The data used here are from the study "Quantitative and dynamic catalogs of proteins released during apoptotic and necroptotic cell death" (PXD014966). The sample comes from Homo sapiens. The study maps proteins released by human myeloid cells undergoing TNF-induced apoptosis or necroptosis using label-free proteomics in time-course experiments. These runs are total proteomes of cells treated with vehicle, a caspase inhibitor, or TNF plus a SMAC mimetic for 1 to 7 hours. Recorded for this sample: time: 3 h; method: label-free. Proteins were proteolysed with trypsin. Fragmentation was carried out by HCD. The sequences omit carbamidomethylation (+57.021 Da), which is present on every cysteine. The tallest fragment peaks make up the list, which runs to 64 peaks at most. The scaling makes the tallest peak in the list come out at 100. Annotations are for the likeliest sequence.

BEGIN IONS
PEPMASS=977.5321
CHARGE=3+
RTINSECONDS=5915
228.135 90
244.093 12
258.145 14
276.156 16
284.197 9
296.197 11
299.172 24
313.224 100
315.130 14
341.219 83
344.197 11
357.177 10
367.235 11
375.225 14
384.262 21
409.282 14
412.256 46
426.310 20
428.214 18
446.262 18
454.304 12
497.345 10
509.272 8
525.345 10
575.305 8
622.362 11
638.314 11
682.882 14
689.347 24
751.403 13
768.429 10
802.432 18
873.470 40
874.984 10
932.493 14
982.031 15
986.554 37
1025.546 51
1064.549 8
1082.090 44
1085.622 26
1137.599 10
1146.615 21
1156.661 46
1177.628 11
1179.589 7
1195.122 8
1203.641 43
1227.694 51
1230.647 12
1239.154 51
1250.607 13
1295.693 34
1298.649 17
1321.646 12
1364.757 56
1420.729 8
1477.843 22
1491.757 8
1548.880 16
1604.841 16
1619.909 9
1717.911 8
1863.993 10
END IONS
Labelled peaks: a4 at 313.224, b3 at 228.135, b4 at 341.219, y13 at 1364.757, y12 at 1227.694, y24(2+) at 1239.154, y20(2+) at 1025.546, internal ILAN at 412.256, y11 at 1156.661, y21(2+) at 1082.090, y23(2+) at 1203.641, y8 at 873.470, y9 at 986.554, y25(2+) at 1295.693, y10 at 1085.622, y6 at 689.347, internal LAN at 299.172, y14 at 1477.843, y22(2+) at 1146.615, a5 at 426.310, y4 at 446.262, internal LANE at 428.214, y7 at 802.432, y15 at 1548.880, y2 at 276.156, y19(2+) at 982.031, internal ANE at 315.130, y3 at 375.225, y2-H2O at 258.145, y18(2+) at 932.493, y13(2+) at 682.882, b8-NH3 at 751.403, b5 at 454.304, internal NE at 244.093, y24-NH3(2+) at 1230.647, b7-NH3 at 622.362, y17(2+) at 874.984, a6 at 497.345, internal NEL at 357.177, y18 at 1863.993, b6 at 525.345, b8 at 768.429, y22-H2O(2+) at 1137.599, internal GIL at 284.197, y16 at 1619.909, y5 at 575.305, y23-NH3(2+) at 1195.122
Peptide call: IGGILANELSVDEAALHAAVIAINEAVEK
Est. probability: 99%
Mods: none
Formula: C129H216N34O43
Calculated monoisotopic mass: 2929.5761 Da
Source protein: Ras GTPase-activating-like protein IQGAP2 (IQGAP2, Q13576)
Organism: Homo sapiens
Observed mass: 2929.574 Da
Stretches of unproven order: I1-G3, E28-K29